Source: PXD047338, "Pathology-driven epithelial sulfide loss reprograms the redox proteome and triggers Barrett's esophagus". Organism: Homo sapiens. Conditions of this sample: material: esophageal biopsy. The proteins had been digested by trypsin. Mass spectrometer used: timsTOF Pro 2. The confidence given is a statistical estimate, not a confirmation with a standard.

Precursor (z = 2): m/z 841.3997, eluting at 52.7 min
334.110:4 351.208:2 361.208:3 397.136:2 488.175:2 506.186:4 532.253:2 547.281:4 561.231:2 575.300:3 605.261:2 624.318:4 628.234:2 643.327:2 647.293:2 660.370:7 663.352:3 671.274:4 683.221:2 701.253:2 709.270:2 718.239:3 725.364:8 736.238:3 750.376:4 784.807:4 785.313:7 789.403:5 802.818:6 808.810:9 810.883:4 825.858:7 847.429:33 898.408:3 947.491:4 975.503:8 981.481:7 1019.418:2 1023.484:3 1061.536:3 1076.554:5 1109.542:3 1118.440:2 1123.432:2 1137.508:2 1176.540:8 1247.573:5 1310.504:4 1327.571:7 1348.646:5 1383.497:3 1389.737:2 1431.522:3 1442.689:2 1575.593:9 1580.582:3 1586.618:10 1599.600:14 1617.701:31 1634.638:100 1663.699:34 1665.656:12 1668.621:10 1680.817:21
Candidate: FSNQETSVEIGESVR
Estimated probability: 90%
Chemical formula: C70H112N20O28 | Calculated monoisotopic mass: 1680.7955 Da | Share of listed intensity explained: 6% | Source protein: Ribose-phosphate pyrophosphokinase 2 (PRPS2, P11908) | Organism: Homo sapiens | Order not shown by the fragments: F1-E5, S7-V8, G11-R15
Peak assignments:
m/z 547.281: y5
m/z 660.370: y6
m/z 789.403: y7
m/z 975.503: y9
m/z 1076.554: y10